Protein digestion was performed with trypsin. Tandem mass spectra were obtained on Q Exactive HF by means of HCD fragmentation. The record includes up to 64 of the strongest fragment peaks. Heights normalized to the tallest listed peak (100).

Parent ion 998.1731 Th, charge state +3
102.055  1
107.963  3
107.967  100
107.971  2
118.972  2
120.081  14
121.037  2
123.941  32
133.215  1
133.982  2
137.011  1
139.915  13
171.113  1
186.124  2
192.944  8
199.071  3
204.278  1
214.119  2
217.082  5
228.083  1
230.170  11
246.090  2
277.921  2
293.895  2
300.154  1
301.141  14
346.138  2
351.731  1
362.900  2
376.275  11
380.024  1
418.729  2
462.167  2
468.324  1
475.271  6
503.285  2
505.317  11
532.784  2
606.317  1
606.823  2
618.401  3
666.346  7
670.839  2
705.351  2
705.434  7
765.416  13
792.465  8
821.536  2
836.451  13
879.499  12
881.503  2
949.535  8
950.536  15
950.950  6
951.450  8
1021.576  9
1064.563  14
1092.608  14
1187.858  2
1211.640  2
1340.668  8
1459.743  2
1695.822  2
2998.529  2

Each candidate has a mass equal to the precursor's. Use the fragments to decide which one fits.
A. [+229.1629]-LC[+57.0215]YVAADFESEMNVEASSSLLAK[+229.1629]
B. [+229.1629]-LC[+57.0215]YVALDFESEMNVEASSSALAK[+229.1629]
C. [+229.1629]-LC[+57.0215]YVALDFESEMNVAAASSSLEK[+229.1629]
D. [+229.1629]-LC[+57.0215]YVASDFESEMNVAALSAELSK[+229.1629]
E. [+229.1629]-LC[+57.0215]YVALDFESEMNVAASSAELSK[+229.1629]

C; [+229.1629]-LC[+57.0215]YVALDFESEMNVAAASSSLEK[+229.1629].

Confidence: confident, 99%
Annotation: immonium E = 102.06, immonium F = 120.08, internal AAA = 214.12, tag ion = 230.17, internal ALD = 300.15, y1 = 376.28, internal SEMN = 462.17, b2 = 503.29, y2 = 505.32, y3 = 618.40, b3 = 666.35, y4 = 705.43, b4 = 765.42, y5 = 792.47, b5 = 836.45, y6 = 879.50, b6 = 949.54, y7 = 950.54, y8 = 1021.58, b7 = 1064.56, y9 = 1092.61, b8 = 1211.64, b9 = 1340.67